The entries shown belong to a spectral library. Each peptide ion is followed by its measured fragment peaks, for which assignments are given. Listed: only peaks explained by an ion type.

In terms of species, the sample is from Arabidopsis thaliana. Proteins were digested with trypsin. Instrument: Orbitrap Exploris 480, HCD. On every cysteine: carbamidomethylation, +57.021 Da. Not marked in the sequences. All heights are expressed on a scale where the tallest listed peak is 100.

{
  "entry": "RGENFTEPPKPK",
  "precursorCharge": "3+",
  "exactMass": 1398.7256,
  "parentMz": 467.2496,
  "masses": [120.08,129.10,130.08,147.11,244.16,343.17,457.21,566.36,604.28],
  "heights": [86,100,28,69,29,27,51,56,31],
  "label": ["immonium F","y1-H2O","y1-NH3","y1","y2","b3","b4","y5","b5"]
}
Confidence: 99%